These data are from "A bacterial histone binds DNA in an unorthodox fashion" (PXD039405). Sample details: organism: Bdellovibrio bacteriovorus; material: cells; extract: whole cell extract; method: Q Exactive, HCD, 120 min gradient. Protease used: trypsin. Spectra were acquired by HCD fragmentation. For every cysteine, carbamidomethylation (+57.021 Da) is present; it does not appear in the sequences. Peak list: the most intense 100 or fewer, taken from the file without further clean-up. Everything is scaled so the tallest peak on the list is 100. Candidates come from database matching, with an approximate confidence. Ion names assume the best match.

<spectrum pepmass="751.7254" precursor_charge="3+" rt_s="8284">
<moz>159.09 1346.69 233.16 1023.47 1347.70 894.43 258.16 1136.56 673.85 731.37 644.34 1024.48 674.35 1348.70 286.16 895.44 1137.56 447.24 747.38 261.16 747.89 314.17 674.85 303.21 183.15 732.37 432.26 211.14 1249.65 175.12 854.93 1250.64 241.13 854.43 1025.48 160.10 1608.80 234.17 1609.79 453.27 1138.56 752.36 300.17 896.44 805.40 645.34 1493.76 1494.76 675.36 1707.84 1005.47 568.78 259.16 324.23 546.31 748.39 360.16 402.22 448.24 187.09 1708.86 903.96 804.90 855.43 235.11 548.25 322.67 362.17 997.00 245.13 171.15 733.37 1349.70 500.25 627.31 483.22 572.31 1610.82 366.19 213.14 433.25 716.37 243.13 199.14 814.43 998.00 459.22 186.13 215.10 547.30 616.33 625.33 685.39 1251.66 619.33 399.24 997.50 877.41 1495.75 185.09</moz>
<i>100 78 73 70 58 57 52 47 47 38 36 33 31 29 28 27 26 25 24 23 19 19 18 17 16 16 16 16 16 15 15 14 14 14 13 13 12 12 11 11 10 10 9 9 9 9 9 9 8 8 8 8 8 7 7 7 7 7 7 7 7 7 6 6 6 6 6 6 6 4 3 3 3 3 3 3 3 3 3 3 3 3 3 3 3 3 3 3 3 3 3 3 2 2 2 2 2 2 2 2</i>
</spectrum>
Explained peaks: 175.12 = y1+ +R, 303.21 = y2+ +K, 432.26 = y3+ +E, 644.34 = y5+ +PD, 322.67 = y5++, 731.37 = y6+ +S, 366.19 = y6++, 894.43 = y7+ +Y, 1023.47 = y8+ +E, 1136.56 = y9+ +L, 568.78 = y9++, 1249.65 = y10+ +L, 625.33 = y10++, 1346.69 = y11+ +P, 673.85 = y11++, 1493.76 = y12+ +F, 747.38 = y12++, 1608.80 = y13+ +D, 804.90 = y13++, 1707.84 = y14+ +V, 854.43 = y14++, 903.96 = y15++ +V, 997.00 = y16++ +W, 261.16 = b2+ +FL, 447.24 = b3+ +W, 546.31 = b4+ +V, 627.31 = y5-NH3+, 877.41 = y7-NH3+, 1005.47 = y8-H2O+, 233.16 = a2+, 171.15 = internal-VV-CO, 183.15 = internal-PL-CO, 185.09 = internal-SP, 199.14 = internal-VV, 211.14 = internal-PL, 215.10 = internal-VD, 243.13 = internal-LE, 245.13 = internal-FP, 258.16 = internal-WV-CO, 286.16 = internal-WV, 300.17 = internal-LW, 314.17 = internal-VVD, 324.23 = internal-PLL, 360.16 = internal-DFP, 362.17 = internal-VDF, 399.24 = internal-LWV, 453.27 = internal-PLLE, 459.22 = internal-VDFP, 500.25 = internal-WVVD, 616.33 = internal-PLLEY, 159.09 = immonium W, 160.10 = immonium W iso1, 234.17 = a2+ iso1, 259.16 = internal-WV-CO iso1, 448.24 = b3+ iso1, 645.34 = y5+ iso1, 674.35 = y11++ iso1, 674.85 = y11++ iso2, 732.37 = y6+ iso1, 733.37 = y6+ iso2, 747.89 = y12++ iso1, 748.39 = y12++ iso2, 805.40 = y13++ iso1, 854.93 = y14++ iso1, 855.43 = y14++ iso2, 895.44 = y7+ iso1, 896.44 = y7+ iso2, 997.50 = y16++ iso1, 998.00 = y16++ iso2, 1024.48 = y8+ iso1, 1025.48 = y8+ iso2, 1137.56 = y9+ iso1, 1138.56 = y9+ iso2, 1347.70 = y11+ iso1, 1348.70 = y11+ iso2, 1349.70 = y11+ iso3, 1494.76 = y12+ iso1, 1609.79 = y13+ iso1, 1708.86 = y14+ iso1
Assignment: FLWVVDFPLLEYSPDEKR (near certain)
Mods: none
Error: +1.2 ppm
Matched intensity: 93%
Cleavages seen: 15 of 17
Species: Bdellovibrio bacteriovorus